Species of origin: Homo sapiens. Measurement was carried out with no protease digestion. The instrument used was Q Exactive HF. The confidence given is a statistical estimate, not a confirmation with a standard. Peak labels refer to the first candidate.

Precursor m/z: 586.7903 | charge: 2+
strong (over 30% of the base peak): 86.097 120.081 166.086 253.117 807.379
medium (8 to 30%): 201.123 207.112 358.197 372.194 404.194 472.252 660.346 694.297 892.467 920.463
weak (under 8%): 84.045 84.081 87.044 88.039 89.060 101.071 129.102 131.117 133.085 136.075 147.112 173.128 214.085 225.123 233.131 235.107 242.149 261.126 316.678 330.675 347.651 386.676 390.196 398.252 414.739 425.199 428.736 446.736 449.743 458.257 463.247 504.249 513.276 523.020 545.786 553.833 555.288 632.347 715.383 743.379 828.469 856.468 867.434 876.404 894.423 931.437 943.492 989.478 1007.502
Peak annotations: L/I immonium at 86.10, y1 at 166.09, y2 at 253.12, F immonium at 120.08, b6 at 807.38, a7 at 892.47, b6^2 at 404.19, internal LS at 201.12, b5 at 660.35, b7 at 920.46, b6-CH4SO at 743.38, y2-H2O at 235.11, internal LS-CO at 173.13, b4 at 513.28, b8 at 1007.50, b2 at 242.15, b7-CH4SO at 856.47, b5^2 at 330.68, a5 at 632.35, y7-CH4SO at 867.43, b8^2 at 504.25, b3 at 398.25, Q-NH3 immonium at 84.05, internal M[Oxidation]L-CO at 233.13, Q immonium at 101.07, b8-H2O at 989.48, internal M[Oxidation]L at 261.13, b2-NH3 at 225.12, b8-CH4SO at 943.49, D immonium at 88.04, y7 at 931.44
Shortlist: {"IQRDFM[Oxidation]LSF": "99%"}
PTMs: oxidation on M6
Molecular formula: C53H81N13O15S
Precursor error: -3.0 ppm
Matched intensity: 71%
Cleavages seen: 7 of 8
Source protein: SWI/SNF-related matrix-associated actin-dependent regulator of chromatin subfamily D member 3 (SMARCD3, Q6STE5)
Position in protein: 404-412
Protein's organism: Homo sapiens
Neutral mass: 1171.566 Da
Order not shown by the fragments: I1-Q2